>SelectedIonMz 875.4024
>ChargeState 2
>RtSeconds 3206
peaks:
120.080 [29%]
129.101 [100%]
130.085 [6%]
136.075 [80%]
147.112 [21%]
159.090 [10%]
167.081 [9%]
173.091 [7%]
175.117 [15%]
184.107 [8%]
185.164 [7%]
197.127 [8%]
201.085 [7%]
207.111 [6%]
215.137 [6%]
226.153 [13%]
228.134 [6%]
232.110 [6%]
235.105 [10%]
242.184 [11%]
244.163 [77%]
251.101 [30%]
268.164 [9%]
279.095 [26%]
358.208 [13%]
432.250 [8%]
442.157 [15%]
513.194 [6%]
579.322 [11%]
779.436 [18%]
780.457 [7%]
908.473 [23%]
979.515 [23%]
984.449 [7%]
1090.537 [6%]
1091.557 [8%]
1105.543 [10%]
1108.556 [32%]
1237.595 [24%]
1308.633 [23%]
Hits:
* DYYAEEAESLFASVR [99%]
Formula: C78H112N18O28
Precursor error: +0.5 ppm
Explained intensity: 54%
Backbone bonds with an ion: 10 of 14
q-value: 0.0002
Neutral mass: 1748.790 Da
Order taken from the database: D1-Y2, S9-L10, A12-V14
Peaks accounted for:
136.075 → immonium Y
1108.556 → y10
251.101 → a2
120.080 → immonium F
279.095 → b2
1237.595 → y11
1308.633 → y12
908.473 → y8
979.515 → y9
779.436 → y7
175.117 → y1
442.157 → b3
579.322 → y5
235.105 → int YA
432.250 → y4
173.091 → int AE-28
201.085 → int AE
513.194 → b4
207.111 → int YA-28
1090.537 → y10-18

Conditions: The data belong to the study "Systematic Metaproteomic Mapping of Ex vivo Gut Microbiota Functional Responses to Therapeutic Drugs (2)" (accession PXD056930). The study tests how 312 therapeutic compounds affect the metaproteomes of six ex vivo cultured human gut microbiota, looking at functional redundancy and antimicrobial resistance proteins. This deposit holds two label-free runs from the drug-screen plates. The sample: organism: human gut metagenome; material: feces (ex vivo cultured gut microbiota). Protease: trypsin. The instrument in this experiment was Orbitrap Exploris 480; ions were fragmented by HCD.